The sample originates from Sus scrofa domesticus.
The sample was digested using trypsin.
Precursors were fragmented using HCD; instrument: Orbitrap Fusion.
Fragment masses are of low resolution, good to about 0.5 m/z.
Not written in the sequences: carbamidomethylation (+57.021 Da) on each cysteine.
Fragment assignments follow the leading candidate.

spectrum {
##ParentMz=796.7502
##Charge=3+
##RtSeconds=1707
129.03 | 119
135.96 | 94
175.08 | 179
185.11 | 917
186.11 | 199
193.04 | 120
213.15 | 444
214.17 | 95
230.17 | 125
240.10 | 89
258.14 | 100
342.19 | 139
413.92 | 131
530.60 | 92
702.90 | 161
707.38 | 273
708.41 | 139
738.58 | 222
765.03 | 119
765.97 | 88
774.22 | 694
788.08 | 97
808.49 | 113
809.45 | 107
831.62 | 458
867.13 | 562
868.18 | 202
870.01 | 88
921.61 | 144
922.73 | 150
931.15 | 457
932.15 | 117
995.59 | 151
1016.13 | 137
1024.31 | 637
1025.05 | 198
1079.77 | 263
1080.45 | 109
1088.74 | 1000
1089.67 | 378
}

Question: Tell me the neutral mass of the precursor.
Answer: The m/z less the proton mass (1.00728), all multiplied by 3, is 2387.229 Da.

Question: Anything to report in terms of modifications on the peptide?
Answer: No.

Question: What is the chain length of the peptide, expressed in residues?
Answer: A total of 23 residues.

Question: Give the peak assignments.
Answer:
175.08  y1 +R
413.92  y7++
702.90  y13++
738.58  y14++ +A
774.22  y15++ +A
831.62  y16++ +D
867.13  y17++ +A
931.15  y18++ +Q
995.59  y19++ +E
1024.31  y20++ +G
1088.74  y21++ +E
213.15  b2 +LV
342.19  b3 +E
808.49  y7-H2O
765.03  y15-H2O++
1079.77  y21-H2O++
921.61  b19-H2O++
185.11  a2

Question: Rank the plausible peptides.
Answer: LVEGEQADAAGSSLPHPTVPTRR (confidence 0.99)

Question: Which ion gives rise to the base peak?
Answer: Peak m/z 1088.74 -> y21++: the last 21 residues (EGEQADAAGSSLPHPTVPTRR), charge 2+.

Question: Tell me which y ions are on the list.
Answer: y1, y7, y13, y14, y15, y16, y17, y18, y19, y20 and y21.

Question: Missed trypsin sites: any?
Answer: Total missed: 1 (after R22).

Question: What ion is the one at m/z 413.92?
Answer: m/z 413.92 is y7++: the last 7 residues (PTVPTRR), charge 2+.